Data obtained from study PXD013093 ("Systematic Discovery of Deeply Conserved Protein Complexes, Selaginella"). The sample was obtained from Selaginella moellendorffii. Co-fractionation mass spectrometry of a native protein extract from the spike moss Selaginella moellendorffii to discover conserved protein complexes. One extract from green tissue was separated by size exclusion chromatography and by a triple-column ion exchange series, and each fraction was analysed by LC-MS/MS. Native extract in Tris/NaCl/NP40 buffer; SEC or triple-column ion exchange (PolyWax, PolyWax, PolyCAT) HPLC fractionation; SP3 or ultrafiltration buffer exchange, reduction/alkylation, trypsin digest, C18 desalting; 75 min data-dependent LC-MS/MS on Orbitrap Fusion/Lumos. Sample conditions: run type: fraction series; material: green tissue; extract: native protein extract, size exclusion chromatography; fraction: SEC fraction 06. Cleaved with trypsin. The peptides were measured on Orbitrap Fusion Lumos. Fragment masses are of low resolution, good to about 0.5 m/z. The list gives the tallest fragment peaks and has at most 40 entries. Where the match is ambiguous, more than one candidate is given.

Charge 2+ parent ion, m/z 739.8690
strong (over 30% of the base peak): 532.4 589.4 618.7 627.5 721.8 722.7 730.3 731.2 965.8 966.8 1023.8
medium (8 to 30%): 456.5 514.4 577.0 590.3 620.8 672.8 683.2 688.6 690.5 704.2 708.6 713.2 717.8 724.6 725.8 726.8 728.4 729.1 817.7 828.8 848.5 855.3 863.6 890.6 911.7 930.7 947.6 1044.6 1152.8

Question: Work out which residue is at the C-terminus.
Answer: Arginine [R].

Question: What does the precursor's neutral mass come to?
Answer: 1477.723 Da, where the mass equals 2 times (m/z − 1.00728).

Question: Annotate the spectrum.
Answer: 532.4 y4 | 589.4 y5 | 688.6 y6 | 817.7 y7 | 930.7 y8 | 683.2 y12²⁺ | 890.6 b8 | 947.6 b9 | 1044.6 b10 | 514.4 y4-H2O | 731.2 p-H2O²⁺ | 590.3 y5 M+1

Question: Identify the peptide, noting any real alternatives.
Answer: NPYSSLEVGPLM(ox)R
Chance of being right: 99%
Alternative assignments: n/a

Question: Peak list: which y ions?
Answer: y4, y5, y6, y7, y8 and y12.

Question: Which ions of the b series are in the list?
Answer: b8, b9 and b10.

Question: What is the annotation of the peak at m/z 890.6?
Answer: The identity of the m/z 890.6 peak is b8: the first 8 residues (NPYSSLEV), charge 1+.